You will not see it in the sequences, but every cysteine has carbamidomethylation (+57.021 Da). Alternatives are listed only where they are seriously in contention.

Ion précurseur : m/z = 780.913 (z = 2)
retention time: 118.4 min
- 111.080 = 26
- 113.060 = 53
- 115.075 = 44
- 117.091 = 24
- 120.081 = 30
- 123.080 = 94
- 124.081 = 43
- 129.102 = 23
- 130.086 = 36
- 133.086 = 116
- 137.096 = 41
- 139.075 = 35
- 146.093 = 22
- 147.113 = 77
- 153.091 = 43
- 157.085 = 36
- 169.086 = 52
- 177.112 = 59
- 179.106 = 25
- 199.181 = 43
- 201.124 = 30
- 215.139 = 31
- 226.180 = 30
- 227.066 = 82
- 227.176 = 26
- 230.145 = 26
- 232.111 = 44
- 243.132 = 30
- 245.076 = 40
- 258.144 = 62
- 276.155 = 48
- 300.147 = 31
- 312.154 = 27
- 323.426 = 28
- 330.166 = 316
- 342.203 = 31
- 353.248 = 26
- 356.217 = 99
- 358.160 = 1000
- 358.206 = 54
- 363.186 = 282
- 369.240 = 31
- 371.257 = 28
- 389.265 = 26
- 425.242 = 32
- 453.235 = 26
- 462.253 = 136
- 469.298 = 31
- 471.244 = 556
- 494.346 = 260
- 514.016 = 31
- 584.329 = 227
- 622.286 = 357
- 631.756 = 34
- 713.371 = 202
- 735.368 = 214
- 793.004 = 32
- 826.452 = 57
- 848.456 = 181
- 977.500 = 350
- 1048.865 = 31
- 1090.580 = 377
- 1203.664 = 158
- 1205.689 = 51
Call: [+42.0106]-SDILLELLCVSEK
Match confidence: 99%
Matched intensity: 76%
Backbone bonds with an ion: 11 of 12
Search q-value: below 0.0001
Protein: Inositol polyphosphate 1-phosphatase (Inpp1, P49442)
Position in protein: 2-14
Residues the ladder does not order: S1-D2
Assigned peaks: 358.160 b3; 471.244 b4; 1090.580 y9; 622.286 y5; 977.500 y8; 330.166 a3; 363.186 y3; 584.329 b5; 735.368 y6; 713.371 b6; 848.456 y7; 1203.664 y10; 462.253 y4; 356.217 LLE internal; 227.066 b2-H2O; 147.113 y1; 258.144 y2-H2O; 826.452 b7; 276.155 y2; 199.181 IL-CO internal; 245.076 b2; 130.086 y1-NH3; 342.203 DIL internal; 215.139 LE-CO internal; 243.132 LE internal; 227.176 IL internal; 453.235 b4-H2O; 129.102 y1-H2O

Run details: The sample derives from Mus musculus. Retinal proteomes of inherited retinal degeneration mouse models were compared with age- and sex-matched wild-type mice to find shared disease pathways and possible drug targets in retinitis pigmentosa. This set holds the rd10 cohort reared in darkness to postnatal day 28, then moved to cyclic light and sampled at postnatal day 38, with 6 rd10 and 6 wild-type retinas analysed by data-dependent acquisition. The sample: material: retina; genotype: wild type; health: healthy; time: postnatal day 38; setting: dark rearing to postnatal day 28, then cyclic light rearing for 9 days; sex: female. enzyme=trypsin. Fragmentation by HCD; spectra measured on Q Exactive.